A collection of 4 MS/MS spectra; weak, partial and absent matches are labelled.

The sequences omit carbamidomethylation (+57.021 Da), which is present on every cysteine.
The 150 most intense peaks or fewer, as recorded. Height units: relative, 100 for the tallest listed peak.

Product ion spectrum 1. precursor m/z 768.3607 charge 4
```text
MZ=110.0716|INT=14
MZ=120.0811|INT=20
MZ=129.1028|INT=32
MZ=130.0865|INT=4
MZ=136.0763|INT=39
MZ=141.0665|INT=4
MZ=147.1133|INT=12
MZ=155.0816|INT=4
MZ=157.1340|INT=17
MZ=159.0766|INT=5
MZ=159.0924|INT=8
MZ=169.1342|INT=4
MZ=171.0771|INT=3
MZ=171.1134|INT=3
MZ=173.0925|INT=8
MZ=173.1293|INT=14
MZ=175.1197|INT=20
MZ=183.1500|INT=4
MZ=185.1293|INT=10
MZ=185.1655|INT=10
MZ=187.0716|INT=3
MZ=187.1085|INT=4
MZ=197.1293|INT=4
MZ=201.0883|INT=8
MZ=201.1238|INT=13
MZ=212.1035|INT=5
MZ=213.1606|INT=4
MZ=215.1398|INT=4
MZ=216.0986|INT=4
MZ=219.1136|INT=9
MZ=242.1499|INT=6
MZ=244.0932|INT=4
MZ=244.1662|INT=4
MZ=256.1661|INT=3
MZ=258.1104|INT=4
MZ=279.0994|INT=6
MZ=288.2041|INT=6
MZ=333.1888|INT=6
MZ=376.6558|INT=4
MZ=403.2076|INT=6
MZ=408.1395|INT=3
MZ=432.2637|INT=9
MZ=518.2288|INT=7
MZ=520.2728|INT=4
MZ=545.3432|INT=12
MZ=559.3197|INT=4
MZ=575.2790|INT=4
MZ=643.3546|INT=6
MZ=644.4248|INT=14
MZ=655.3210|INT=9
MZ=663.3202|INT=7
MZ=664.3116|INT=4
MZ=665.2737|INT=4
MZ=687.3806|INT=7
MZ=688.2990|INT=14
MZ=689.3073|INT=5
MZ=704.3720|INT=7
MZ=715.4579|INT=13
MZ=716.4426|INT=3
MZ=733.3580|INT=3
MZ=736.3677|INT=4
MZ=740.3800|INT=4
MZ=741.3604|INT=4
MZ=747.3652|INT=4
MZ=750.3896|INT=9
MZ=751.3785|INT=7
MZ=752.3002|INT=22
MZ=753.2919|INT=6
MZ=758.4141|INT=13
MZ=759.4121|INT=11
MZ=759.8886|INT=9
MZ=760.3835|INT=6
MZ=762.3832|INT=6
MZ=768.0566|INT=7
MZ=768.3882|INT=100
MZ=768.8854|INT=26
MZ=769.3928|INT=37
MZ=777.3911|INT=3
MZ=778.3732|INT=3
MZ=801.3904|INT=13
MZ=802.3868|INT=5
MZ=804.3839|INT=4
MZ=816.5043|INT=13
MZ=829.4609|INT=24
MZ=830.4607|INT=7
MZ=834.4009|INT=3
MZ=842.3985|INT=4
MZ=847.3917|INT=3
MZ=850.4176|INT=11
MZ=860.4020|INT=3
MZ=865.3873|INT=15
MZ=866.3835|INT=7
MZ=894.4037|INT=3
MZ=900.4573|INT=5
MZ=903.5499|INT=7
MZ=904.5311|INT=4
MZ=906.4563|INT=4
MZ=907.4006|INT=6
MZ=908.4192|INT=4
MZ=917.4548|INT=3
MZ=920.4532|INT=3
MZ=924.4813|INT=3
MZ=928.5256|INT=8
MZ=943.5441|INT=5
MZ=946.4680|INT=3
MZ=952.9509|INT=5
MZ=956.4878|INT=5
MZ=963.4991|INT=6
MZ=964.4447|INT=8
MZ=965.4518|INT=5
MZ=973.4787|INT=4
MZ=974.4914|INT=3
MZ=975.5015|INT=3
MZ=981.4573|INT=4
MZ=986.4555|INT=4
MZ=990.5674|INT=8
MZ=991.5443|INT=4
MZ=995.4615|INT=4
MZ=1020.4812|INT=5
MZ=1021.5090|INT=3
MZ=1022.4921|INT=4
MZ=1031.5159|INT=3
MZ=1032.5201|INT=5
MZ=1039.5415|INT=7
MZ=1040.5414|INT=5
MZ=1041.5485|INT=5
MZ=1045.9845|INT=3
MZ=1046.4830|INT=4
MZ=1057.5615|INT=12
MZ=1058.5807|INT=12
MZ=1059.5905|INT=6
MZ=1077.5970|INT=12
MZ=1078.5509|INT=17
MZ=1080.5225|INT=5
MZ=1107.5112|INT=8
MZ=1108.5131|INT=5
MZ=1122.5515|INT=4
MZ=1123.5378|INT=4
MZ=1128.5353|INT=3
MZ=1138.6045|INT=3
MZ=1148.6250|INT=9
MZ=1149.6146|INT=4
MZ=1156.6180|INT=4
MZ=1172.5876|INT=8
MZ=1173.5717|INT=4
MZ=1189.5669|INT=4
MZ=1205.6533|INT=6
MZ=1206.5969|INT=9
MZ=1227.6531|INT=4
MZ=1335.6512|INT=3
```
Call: TLYDAELSQMQSHISDTSVVLSM[Oxidation]DNNR (90%)
Assigned peaks: 175.1197: y(1); 403.2076: y(3); 518.2288: y(4); 665.2737: y(5); 752.3002: y(6); 376.6558: y(6) 2+; 865.3873: y(7); 964.4447: y(8); 1189.5669: y(21) 2+; 215.1398: b(2); 688.2990: y(6)-CH4SO; 801.3904: y(7)-CH4SO; 847.3917: y(7)-H2O; 900.4573: y(8)-CH4SO; 197.1293: b(2)-H2O; 995.4615: b(18)-H2O 2+; 110.0716: imm. H; 136.0763: imm. Y; 689.3073: y(6)-CH4SO isotope; 802.3868: y(7)-CH4SO isotope; 866.3835: y(7) isotope; 965.4518: y(8) isotope

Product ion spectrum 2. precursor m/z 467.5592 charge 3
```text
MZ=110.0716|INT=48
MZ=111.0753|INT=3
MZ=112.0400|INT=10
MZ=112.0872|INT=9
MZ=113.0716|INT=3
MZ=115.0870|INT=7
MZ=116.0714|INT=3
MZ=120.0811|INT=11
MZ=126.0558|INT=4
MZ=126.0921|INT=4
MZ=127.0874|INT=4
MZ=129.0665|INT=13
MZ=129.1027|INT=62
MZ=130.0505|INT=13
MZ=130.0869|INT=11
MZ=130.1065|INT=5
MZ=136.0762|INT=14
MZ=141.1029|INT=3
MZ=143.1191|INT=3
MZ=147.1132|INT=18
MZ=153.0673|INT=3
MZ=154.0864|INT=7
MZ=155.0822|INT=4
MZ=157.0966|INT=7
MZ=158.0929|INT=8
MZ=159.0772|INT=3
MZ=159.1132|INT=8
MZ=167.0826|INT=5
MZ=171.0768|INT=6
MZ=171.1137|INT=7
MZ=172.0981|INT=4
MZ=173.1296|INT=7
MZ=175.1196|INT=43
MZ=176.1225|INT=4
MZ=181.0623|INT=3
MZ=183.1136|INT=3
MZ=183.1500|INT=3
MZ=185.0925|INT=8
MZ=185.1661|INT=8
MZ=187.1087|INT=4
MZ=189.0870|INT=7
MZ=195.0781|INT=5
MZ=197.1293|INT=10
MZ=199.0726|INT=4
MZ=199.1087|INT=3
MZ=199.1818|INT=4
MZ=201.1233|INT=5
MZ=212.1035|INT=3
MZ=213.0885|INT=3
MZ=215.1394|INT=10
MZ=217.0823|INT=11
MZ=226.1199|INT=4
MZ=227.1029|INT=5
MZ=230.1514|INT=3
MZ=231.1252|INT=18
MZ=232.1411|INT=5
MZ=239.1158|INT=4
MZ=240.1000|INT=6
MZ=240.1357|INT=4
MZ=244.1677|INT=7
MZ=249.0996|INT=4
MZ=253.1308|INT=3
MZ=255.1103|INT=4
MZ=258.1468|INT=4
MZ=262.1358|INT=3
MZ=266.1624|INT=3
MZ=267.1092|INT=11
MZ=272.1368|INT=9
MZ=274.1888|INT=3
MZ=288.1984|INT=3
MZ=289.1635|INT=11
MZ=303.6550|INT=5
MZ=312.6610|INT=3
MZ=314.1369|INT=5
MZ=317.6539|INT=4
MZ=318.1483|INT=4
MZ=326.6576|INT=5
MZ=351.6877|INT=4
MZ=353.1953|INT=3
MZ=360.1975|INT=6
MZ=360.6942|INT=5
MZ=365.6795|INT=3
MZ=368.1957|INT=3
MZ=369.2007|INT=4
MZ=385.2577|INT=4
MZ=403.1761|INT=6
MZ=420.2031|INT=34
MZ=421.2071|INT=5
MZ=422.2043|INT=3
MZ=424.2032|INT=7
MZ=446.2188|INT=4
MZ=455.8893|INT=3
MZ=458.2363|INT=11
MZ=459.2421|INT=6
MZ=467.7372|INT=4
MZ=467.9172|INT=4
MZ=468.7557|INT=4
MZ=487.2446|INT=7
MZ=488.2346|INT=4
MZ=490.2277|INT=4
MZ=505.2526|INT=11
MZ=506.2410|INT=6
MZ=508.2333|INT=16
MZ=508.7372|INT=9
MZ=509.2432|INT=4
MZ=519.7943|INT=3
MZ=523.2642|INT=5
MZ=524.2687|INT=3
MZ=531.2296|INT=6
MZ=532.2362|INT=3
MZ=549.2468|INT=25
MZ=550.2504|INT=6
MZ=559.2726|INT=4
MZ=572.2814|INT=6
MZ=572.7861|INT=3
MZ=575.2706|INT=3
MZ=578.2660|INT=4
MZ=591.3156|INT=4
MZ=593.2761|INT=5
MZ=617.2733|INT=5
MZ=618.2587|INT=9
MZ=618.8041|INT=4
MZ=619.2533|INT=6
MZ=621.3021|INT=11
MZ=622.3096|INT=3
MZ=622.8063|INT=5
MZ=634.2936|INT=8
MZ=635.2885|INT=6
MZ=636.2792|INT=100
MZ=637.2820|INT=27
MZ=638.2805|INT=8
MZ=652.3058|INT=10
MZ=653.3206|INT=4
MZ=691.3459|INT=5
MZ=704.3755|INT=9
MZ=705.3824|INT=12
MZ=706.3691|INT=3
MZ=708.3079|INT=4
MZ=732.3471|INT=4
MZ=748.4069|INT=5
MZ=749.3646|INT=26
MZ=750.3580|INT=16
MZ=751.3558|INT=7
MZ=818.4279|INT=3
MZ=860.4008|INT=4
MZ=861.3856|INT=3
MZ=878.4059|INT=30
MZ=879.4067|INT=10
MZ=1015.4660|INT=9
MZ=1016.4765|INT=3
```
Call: no peptide assigned

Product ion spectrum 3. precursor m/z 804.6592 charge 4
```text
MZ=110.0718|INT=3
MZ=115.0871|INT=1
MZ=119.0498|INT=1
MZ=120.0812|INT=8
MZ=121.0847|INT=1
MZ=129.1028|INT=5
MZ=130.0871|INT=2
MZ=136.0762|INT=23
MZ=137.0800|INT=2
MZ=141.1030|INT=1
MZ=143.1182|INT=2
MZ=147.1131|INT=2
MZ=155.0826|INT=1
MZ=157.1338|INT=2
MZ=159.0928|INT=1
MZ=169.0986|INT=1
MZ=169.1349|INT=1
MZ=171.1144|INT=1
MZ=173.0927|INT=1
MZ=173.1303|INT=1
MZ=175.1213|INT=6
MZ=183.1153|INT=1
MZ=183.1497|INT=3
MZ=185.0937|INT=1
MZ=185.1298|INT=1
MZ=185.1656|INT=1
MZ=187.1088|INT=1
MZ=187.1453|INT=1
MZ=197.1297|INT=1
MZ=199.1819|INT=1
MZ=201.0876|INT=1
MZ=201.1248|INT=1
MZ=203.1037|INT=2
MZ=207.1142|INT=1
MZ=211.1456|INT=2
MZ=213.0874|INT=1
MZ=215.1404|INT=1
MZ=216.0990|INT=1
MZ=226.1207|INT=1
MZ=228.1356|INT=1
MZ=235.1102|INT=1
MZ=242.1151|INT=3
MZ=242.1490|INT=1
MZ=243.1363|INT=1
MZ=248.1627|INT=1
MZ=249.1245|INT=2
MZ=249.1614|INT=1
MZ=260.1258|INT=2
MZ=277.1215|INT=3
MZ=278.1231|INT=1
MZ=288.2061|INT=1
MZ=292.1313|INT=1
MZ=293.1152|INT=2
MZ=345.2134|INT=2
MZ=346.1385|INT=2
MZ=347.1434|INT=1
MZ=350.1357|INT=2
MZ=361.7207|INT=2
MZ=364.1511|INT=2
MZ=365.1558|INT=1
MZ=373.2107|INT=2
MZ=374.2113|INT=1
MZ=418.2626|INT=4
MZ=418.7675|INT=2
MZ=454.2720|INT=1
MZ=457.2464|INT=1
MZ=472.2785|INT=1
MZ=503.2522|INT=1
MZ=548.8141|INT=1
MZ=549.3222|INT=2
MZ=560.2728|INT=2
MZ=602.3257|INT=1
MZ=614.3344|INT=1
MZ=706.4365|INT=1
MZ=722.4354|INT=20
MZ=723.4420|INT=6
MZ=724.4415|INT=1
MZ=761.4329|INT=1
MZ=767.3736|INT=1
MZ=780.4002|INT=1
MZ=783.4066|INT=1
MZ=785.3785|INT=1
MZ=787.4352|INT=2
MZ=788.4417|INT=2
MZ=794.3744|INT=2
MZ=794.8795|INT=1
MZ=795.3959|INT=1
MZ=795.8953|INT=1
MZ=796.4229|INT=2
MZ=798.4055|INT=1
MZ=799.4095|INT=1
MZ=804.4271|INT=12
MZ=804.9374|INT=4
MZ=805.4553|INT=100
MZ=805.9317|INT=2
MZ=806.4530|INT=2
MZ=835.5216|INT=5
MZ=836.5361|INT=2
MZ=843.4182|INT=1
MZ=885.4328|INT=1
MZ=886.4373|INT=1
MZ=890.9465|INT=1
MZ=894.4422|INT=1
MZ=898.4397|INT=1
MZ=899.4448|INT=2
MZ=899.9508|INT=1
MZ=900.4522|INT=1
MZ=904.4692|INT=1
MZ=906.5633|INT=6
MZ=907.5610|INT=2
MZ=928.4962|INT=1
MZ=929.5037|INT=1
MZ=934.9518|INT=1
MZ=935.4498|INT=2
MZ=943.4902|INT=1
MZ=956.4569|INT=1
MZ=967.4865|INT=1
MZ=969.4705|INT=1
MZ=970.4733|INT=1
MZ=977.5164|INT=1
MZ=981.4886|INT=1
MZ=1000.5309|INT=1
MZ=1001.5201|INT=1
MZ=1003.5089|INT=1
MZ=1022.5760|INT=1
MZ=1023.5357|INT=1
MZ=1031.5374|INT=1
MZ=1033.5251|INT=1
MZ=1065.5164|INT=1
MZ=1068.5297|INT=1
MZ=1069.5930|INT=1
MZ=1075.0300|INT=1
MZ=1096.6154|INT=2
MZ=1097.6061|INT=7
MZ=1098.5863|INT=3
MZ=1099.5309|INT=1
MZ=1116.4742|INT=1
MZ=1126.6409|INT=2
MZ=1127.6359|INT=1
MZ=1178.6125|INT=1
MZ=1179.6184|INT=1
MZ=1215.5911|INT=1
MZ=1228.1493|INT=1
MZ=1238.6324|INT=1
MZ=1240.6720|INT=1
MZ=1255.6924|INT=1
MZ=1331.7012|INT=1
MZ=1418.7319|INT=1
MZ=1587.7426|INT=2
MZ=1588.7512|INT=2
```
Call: TTGIVM[Oxidation]DSGDGVTHTVPIYEGYALP[Oxidation]HAILR (20%) / TTGIVM[Oxidation]DSGDGVTHTVPIYEGYALPH[Oxidation]AILR (15%)
Assigned peaks for the leading candidate: 175.1213: y(1); 288.2061: y(2); 722.4354: y(6); 361.7207: y(6) 2+; 835.5216: y(7); 418.2626: y(7) 2+; 906.5633: y(8); 1126.6409: y(10); 1255.6924: y(11); 203.1037: b(2); 260.1258: b(3); 373.2107: b(4); 472.2785: b(5); 1587.7426: b(16); 794.3744: b(16) 2+; 899.4448: b(18) 2+; 185.0937: b(2)-H2O; 242.1151: b(3)-H2O; 454.2720: b(5)-H2O; 785.3785: b(16)-H2O 2+; 345.2134: a(4); 143.1182: int(GI-CO); 157.1338: int(AL-CO); 169.1349: int(VP-CO); 171.1144: int(GI); 173.1303: int(VT-CO); 183.1153: int(VT-H2O); 183.1497: int(PI-CO); 185.1298: int(AL); 197.1297: int(VP); 201.1248: int(VT); 207.1142: int(YA-CO); 211.1456: int(PI); 235.1102: int(YA); 292.1313: int(GYA); 293.1152: int(YE); 350.1357: int(YEG); 374.2113: int(PIY); 503.2522: int(PIYE); 560.2728: int(PIYEG); 110.0718: imm. H; 136.0762: imm. Y; 137.0800: imm. Y isotope; 418.7675: y(7) 2+ isotope; 723.4420: y(6) isotope; 724.4415: y(6) 2nd isotope; 794.8795: b(16) 2+ isotope; 899.9508: b(18) 2+ isotope; 900.4522: b(18) 2+ 2nd isotope; 907.5610: y(8) isotope; 1127.6359: y(10) isotope; 1588.7512: b(16) isotope

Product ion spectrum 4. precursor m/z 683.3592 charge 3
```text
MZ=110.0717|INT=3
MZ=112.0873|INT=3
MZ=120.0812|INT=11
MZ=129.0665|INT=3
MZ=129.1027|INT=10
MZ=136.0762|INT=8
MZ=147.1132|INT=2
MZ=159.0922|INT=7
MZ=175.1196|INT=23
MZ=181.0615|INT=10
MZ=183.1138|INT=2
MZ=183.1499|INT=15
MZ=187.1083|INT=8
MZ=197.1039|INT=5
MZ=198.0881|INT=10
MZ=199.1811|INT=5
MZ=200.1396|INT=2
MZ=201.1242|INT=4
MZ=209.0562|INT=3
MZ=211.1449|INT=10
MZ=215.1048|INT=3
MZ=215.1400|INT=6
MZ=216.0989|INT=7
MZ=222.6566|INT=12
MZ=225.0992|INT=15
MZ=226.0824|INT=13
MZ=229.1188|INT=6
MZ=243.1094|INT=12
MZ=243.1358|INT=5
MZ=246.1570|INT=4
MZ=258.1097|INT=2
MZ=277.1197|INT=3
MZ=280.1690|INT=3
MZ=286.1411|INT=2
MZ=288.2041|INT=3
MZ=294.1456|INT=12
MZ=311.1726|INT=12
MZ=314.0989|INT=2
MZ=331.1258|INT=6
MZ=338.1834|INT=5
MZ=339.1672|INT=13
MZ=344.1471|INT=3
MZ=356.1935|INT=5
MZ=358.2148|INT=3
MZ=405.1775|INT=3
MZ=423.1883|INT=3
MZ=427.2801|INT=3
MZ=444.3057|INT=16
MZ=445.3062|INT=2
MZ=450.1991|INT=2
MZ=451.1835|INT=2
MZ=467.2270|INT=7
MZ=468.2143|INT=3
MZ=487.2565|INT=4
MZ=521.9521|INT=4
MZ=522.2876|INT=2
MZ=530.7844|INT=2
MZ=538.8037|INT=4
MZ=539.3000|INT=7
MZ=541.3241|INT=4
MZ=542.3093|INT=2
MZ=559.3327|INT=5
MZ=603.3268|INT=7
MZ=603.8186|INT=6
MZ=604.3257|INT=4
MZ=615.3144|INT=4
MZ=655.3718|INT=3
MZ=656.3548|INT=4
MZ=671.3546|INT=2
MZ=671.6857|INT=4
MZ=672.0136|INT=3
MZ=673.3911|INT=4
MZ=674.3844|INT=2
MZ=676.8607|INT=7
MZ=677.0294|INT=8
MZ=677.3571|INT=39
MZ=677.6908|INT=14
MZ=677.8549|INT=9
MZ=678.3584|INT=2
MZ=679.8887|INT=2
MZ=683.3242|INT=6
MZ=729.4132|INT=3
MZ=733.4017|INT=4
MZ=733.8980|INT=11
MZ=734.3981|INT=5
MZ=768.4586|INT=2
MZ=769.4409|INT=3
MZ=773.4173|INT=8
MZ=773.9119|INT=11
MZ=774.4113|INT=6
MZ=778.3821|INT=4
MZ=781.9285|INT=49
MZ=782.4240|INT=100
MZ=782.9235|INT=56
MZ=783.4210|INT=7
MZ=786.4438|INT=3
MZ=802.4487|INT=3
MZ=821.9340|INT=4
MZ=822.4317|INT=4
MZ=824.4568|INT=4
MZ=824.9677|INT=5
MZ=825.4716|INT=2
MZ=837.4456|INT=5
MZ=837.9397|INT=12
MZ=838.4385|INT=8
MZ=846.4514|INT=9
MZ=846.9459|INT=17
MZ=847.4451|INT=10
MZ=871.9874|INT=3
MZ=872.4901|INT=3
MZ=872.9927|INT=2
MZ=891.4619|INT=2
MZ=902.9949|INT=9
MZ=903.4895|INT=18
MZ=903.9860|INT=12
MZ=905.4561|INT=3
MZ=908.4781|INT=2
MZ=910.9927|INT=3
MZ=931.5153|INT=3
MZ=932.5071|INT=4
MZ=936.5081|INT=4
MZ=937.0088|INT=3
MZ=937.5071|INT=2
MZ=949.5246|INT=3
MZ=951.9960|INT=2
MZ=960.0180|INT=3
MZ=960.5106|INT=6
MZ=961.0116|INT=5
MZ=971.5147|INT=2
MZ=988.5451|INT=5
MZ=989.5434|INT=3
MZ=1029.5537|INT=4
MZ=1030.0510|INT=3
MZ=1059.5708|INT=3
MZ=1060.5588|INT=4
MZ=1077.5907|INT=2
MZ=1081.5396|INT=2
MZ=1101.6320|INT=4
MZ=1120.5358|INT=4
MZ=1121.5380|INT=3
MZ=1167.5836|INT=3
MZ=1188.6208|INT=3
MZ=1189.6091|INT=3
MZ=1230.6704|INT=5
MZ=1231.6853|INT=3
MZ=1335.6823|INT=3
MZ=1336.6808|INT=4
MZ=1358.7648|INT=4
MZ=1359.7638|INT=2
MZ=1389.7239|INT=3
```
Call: QNLEPLFEQYINN[Deamidated]LRR (98%)
Assigned peaks: 175.1196: y(1); 444.3057: y(3); 222.6566: y(3) 2+; 559.3327: y(4); 280.1690: y(4) 2+; 949.5246: y(7); 1077.5907: y(8); 539.3000: y(8) 2+; 603.8186: y(9) 2+; 677.3571: y(10) 2+; 733.8980: y(11) 2+; 782.4240: y(12) 2+; 846.9459: y(13) 2+; 903.4895: y(14) 2+; 960.5106: y(15) 2+; 243.1094: b(2); 356.1935: b(3); 427.2801: y(3)-NH3; 541.3241: y(4)-H2O; 542.3093: y(4)-NH3; 656.3548: y(5)-NH3; 769.4409: y(6)-NH3; 932.5071: y(7)-NH3; 1060.5588: y(8)-NH3; 530.7844: y(8)-NH3 2+; 1188.6208: y(9)-H2O; 1189.6091: y(9)-NH3; 1335.6823: y(10)-H2O; 1336.6808: y(10)-NH3; 773.4173: y(12)-H2O 2+; 773.9119: y(12)-NH3 2+; 837.9397: y(13)-H2O 2+; 951.9960: y(15)-NH3 2+; 225.0992: b(2)-H2O; 226.0824: b(2)-NH3; 338.1834: b(3)-H2O; 339.1672: b(3)-NH3; 467.2270: b(4)-H2O; 468.2143: b(4)-NH3; 1081.5396: b(9)-H2O; 183.1499: int(PL-CO); 201.1242: int(N[Deamidated]L-CO); 211.1449: int(PL); 215.1400: int(LE-CO); 229.1188: int(N[Deamidated]L); 243.1358: int(LE); 258.1097: int(EQ); 277.1197: int(FE); 358.2148: int(PLF); 405.1775: int(FEQ); 487.2565: int(EPLF); 615.3144: int(PLFEQ); 778.3821: int(PLFEQY); 112.0873: imm. R-NH3; 120.0812: imm. F; 136.0762: imm. Y; 445.3062: y(3) isotope; 604.3257: y(9) 2+ isotope; 677.8549: y(10) 2+ isotope; 678.3584: y(10) 2+ 2nd isotope; 734.3981: y(11) 2+ isotope; 774.4113: y(12)-NH3 2+ isotope; 782.9235: y(12) 2+ isotope; 783.4210: y(12) 2+ 2nd isotope; 838.4385: y(13)-H2O 2+ isotope; 847.4451: y(13) 2+ isotope; 903.9860: y(14) 2+ isotope; 961.0116: y(15) 2+ isotope

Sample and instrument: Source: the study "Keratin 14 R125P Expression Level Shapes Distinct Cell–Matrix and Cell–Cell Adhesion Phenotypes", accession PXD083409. In terms of species, the sample is from Homo sapiens. Conditions of this sample: material: integrin adhesion complexes from keratinocytes; time: 72 h culture; extract: DTBP-crosslinked integrin adhesion complex isolation, in-gel trypsin digestion. The proteins underwent trypsin digestion. Instrument: Q Exactive HF.